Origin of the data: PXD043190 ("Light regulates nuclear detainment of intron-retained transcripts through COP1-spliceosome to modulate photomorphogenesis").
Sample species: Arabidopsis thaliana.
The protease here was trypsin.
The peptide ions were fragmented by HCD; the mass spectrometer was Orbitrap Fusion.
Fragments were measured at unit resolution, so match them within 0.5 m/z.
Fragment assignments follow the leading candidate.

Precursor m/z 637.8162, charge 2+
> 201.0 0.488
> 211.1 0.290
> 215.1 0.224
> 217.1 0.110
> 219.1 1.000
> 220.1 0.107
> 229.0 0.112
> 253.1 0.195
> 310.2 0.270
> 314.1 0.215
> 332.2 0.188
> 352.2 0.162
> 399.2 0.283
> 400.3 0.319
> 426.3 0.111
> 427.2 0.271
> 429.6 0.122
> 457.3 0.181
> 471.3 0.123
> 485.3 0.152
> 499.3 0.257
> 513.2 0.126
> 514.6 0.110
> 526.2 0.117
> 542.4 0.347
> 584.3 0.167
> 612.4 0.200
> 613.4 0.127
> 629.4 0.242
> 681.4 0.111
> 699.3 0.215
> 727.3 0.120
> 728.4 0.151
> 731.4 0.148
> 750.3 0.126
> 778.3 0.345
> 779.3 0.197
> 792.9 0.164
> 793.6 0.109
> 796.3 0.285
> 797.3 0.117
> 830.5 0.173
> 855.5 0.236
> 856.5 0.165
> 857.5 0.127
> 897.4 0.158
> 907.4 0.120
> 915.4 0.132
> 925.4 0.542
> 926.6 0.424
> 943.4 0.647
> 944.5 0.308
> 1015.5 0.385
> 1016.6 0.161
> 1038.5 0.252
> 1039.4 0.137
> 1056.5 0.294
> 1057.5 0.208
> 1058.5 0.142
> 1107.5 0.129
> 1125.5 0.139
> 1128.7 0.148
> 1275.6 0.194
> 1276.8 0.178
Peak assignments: y2 = 219.1 | y3 = 332.2 | y6 = 731.4 | y7 = 830.5 | y8 = 943.4 | y9 = 1058.5 | b2 = 217.1 | b7 = 796.3 | b9 = 1056.5 | b3-H2O = 314.1 | b4-H2O = 427.2 | b5-H2O = 526.2 | b7-H2O = 778.3 | b8-H2O = 925.4 | b9-H2O = 1038.5 | b10-H2O = 1125.5 | a8 = 915.4 | b7-H2O iso1 = 779.3 | b7 iso1 = 797.3 | y8 iso1 = 944.5 | b9-H2O iso1 = 1039.4 | b9 iso1 = 1057.5
Call: ESDLVDHFISL
How sure: confident
Theoretical neutral mass: 1273.6190 Da
Mass error: -0.9 ppm
Share of listed intensity explained: 42%
Backbone bonds with an ion: 7 of 10
Observed mass: 1273.618 Da